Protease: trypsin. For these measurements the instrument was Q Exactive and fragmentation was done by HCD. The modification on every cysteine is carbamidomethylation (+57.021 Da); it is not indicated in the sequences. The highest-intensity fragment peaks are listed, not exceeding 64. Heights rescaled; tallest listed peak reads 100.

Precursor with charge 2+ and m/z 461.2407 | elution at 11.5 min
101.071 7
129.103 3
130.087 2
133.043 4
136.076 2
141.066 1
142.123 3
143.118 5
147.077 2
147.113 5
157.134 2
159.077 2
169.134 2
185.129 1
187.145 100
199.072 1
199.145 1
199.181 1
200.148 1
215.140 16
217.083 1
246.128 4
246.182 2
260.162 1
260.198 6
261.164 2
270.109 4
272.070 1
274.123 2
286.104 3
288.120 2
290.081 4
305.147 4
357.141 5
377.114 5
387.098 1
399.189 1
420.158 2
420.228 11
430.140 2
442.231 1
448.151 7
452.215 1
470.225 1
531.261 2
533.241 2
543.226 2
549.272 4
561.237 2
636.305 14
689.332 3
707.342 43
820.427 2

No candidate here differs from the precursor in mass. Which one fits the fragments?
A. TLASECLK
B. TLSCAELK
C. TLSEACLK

Best fit: A

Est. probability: 99%
Fragment matches: 129.103 (y1-H2O) | 130.087 (y1-NH3) | 133.043 (imm C(cam)) | 141.066 (internal AS-H2O) | 147.113 (y1) | 157.134 (internal LA-CO) | 159.077 (internal AS) | 185.129 (internal LA) | 187.145 (a2) | 199.072 (internal SE-H2O) | 215.140 (b2) | 217.083 (internal SE) | 246.128 (internal CL-CO) | 260.198 (y2) | 270.109 (internal ASE-H2O) | 272.070 (internal EC-H2O) | 274.123 (internal CL) | 288.120 (internal ASE) | 290.081 (internal EC) | 377.114 (internal SEC) | 420.228 (y3) | 448.151 (internal ASEC) | 531.261 (y4-H2O) | 549.272 (y4) | 636.305 (y5) | 689.332 (y6-H2O) | 707.342 (y6) | 820.427 (y7)